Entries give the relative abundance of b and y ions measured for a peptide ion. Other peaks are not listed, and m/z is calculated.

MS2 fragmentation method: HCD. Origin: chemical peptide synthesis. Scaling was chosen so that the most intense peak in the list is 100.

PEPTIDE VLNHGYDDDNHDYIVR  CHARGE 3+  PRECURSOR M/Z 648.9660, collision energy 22
1029.43; 34% "b9"
914.40; 19% "b8"
866.87; 84% "y14^2"
836.36; 6% "b14^2"
809.85; 78% "y13^2"
802.42; 13% "y6"
799.37; 25% "b7"
779.81; 6% "b13^2"
741.32; 100% "y12^2"
712.81; 16% "y11^2"
698.28; 34% "b12^2"
665.36; 40% "y5"
640.77; 49% "b11^2"
573.76; 57% "y9^2"
550.33; 26% "y4"
516.25; 56% "y8^2"
464.26; 32% "b4"
458.74; 72% "y7^2"
401.71; 38% "y6^2"
327.20; 13% "b3"
213.16; 29% "b2"
175.12; 19% "y1"

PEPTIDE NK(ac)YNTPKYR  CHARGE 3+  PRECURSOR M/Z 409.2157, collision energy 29
941.48; 3% "y7"
778.42; 29% "y6"
664.38; 32% "y5"
563.33; 100% "y4"
556.30; 28% "y8^2"
471.25; 67% "y7^2"
466.28; 16% "y3"
448.22; 5% "b3"
389.71; 30% "y6^2"
338.18; 23% "y2"
332.69; 20% "y5^2"
285.16; 27% "b2"
282.17; 19% "y4^2"
175.12; 19% "y1"

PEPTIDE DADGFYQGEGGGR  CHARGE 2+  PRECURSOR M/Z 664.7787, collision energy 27
1142.49; 13% "y11"
1027.46; 22% "y10"
983.37; 1% "b9"
970.44; 15% "y9"
823.37; 100% "y8"
797.31; 4% "b7"
669.25; 8% "b6"
660.31; 55% "y7"
571.75; 6% "y11^2"
532.25; 66% "y6"
514.23; 4% "y10^2"
506.19; 22% "b5"
485.72; 3% "y9^2"
475.23; 6% "y5"
412.19; 5% "y8^2"
359.12; 19% "b4"
346.18; 20% "y4"
330.66; 1% "y7^2"
302.10; 13% "b3"
289.16; 3% "y3"
232.14; 2% "y2"
187.07; 21% "b2"
175.12; 2% "y1"

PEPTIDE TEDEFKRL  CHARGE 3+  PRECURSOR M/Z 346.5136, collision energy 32
807.44; 14% "y6"
692.41; 36% "y5"
563.37; 100% "y4"
468.74; 7% "y7^2"
416.30; 93% "y3"
404.22; 36% "y6^2"
346.71; 21% "y5^2"
288.20; 57% "y2"
282.19; 36% "y4^2"

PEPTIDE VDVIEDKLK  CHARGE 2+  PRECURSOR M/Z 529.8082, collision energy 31
959.54; 51% "y8"
912.50; 7% "b8"
844.51; 69% "y7"
745.45; 100% "y6"
632.36; 72% "y5"
503.32; 18% "y4"
480.27; 40% "y8^2"
427.26; 4% "b4"
422.76; 48% "y7^2"
388.29; 14% "y3"
373.23; 9% "y6^2"
314.17; 50% "b3"
260.20; 8% "y2"
215.10; 66% "b2"
147.11; 21% "y1"